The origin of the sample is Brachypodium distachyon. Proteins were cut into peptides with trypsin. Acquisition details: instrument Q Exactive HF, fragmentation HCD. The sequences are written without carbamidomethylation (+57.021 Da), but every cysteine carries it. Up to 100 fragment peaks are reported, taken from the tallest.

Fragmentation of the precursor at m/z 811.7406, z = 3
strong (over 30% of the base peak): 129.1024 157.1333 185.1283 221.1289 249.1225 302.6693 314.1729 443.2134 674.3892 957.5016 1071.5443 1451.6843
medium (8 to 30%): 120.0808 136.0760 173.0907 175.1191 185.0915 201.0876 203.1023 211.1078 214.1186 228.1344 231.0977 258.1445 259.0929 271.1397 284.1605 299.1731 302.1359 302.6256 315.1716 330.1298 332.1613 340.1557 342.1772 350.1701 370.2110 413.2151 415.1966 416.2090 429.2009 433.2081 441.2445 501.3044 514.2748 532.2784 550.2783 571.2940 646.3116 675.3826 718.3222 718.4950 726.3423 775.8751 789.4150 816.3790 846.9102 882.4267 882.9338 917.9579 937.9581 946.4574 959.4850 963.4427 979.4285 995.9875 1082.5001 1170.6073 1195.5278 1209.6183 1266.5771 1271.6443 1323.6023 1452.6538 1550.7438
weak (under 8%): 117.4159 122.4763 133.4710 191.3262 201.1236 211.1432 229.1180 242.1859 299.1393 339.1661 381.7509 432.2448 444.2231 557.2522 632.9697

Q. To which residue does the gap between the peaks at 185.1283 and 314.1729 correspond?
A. The observed gap, 129.0446, agrees with the residue mass of glutamate (E), 129.0426.

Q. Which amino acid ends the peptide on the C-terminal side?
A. K, that is, lysine.

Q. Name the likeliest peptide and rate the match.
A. IAEEVGAAAAVGAGGFVFHEHHEK - 0.99

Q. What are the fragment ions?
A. 185.1283: b2+, 157.1333: a2+, 129.1024: y1-H2O+, 1451.6843: y13+, 443.2134: b4+, 314.1729: b3+, 330.1298: internal AEE, 1323.6023: y11+, 946.4574: y19++, 882.9338: y17++ iso1, 726.3423: y13++, 550.2783: y4+, 413.2151: y3+, 271.1397: internal GAAA, 816.3790: y6+, 120.0808: immonium F, 882.4267: y17++, 963.4427: y7+, 1550.7438: y14+, 1266.5771: y10+, 228.1344: internal VGA, 937.9581: y19-NH3++, 995.9875: y20++, 258.1445: y2-H2O+, 214.1186: internal AAA, 917.9579: y18++, 846.9102: y16++, 775.8751: y14++, 340.1557: y5++, 299.1731: internal VGAA

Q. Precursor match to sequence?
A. +5.2 ppm, based on a calculated m/z of 811.7364.